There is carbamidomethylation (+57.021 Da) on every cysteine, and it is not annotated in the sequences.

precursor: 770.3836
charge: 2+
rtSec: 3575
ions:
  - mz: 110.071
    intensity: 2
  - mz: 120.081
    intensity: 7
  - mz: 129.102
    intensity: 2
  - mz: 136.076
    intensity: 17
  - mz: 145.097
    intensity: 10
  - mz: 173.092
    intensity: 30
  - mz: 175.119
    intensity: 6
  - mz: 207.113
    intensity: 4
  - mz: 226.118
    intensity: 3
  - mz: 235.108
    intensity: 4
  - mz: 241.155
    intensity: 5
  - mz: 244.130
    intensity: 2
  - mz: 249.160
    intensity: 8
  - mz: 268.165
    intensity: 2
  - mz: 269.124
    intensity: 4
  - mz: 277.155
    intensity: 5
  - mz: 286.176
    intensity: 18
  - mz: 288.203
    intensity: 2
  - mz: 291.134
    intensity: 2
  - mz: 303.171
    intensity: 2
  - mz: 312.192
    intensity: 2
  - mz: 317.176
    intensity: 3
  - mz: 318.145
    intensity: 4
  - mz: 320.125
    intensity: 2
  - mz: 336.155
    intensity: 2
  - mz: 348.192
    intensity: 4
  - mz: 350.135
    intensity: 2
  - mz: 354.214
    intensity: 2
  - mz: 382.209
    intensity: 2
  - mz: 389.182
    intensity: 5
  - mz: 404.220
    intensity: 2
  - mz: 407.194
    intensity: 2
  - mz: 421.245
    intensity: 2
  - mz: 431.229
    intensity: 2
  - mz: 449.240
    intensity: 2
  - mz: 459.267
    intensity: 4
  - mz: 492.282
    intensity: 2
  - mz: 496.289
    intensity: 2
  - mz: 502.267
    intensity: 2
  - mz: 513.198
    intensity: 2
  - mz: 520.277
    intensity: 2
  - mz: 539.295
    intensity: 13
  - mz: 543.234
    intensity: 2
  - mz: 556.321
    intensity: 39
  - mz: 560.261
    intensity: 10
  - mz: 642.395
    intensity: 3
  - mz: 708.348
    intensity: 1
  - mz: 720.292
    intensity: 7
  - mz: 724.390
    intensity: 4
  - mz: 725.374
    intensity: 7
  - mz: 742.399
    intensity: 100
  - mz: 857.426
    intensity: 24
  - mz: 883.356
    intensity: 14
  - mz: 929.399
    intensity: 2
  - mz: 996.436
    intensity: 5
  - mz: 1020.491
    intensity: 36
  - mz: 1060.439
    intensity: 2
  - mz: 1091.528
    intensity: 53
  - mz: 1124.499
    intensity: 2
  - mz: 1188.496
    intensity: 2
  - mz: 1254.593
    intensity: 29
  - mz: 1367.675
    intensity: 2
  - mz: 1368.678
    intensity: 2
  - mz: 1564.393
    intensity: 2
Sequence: TALYAYDWPGNIR 0.99
Chemical formula: C72H102N18O20
Calculated monoisotopic mass: 1538.7518 Da
Precursor error: +0.6 ppm
Matched intensity: 81%
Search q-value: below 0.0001
Peak identities:
136.08 → Imm-Y
145.10 → a2
173.09 → b2
175.12 → y1
207.11 → internal YA-CO
235.11 → internal YA
249.16 → internal LY-CO
268.17 → b3-H2O
269.12 → internal PGN
277.16 → internal LY
286.18 → b3
288.20 → y2
348.19 → internal ALY
350.14 → internal AYD
382.21 → internal PGNI
421.25 → a4
431.23 → b4-H2O
449.24 → b4
459.27 → y4
492.28 → a5
502.27 → b5-H2O
513.20 → internal YAYD
520.28 → b5
539.30 → y5-NH3
556.32 → y5
725.37 → y6-NH3
742.40 → y6
857.43 → y7
1020.49 → y8
1091.53 → y9
1254.59 → y10
1367.68 → y11
1368.68 → y11 isotope

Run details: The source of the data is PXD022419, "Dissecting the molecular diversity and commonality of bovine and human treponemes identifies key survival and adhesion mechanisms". Recorded for this sample: organism: Treponema phagedenis; material: cell pellet. The proteins underwent trypsin digestion. MS/MS acquired on Q Exactive.